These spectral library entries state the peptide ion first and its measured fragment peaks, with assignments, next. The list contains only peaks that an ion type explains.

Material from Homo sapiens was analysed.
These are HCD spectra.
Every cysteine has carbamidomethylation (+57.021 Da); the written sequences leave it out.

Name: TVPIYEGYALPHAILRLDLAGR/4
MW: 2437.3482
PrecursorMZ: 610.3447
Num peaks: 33
102.055 5 Imm-E
110.072 15 Imm-H
136.076 75 Imm-Y
173.128 92 a2
175.119 17 y1
201.123 25 b2
242.150 6 internal-LAG
292.129 12 internal-GYA
332.123 5 internal-YEG-H2O
350.135 19 internal-YEG
374.207 9 internal-PIY
412.250 8 y11³⁺
416.260 37 y4
421.168 3 internal-EGYA
444.601 11 y12³⁺
503.247 6 internal-PIYE
513.823 4 y9²⁺
549.342 20 y10²⁺
560.274 4 internal-PIYEG
617.872 13 y11²⁺
657.886 7 y12-NH3²⁺
666.398 100 y12²⁺
722.941 22 y13²⁺
723.331 3 internal-PIYEGY
758.457 38 y14²⁺
839.992 10 y15²⁺
868.502 52 y16²⁺
924.021 6 y17-H2O²⁺
924.511 6 y17-NH3²⁺
933.021 23 y17²⁺
1014.555 22 y18²⁺
1080.643 4 y10-NH3
1314.753 7 y12-NH3
Conf.: very high